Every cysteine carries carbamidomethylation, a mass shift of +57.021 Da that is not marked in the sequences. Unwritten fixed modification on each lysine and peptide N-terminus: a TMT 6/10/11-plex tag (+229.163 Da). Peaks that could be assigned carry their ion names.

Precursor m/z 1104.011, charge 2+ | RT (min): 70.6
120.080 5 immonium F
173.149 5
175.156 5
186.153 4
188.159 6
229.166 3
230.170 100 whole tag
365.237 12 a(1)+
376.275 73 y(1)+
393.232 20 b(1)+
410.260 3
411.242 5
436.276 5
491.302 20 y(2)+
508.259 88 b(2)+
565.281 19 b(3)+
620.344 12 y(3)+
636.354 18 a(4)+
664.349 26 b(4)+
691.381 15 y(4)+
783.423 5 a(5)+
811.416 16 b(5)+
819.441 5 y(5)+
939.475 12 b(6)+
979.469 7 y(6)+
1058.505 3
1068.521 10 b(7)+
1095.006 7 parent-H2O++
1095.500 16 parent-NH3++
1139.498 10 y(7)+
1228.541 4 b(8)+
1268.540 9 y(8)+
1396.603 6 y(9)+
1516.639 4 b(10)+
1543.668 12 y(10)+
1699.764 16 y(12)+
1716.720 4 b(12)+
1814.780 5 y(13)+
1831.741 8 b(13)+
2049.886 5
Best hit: YN(deam)GVFQECCQAEDK, probability 0.99
Molecular formula: C88[13C]8H145N21[15N]2O32S2
Matched intensity: 93%
From protein: Albumin (ALB, P02769)
Residues: 184-197
Residues whose order the peaks leave open: none

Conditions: The material is from Bos taurus. Sample details: material: serum; time: 12-24 h after calving; mixed groups: retained placenta and physiologic puerperium samples plus pooled internal standard. Enzymatic digestion was performed using trypsin. Which instrument? Q Exactive.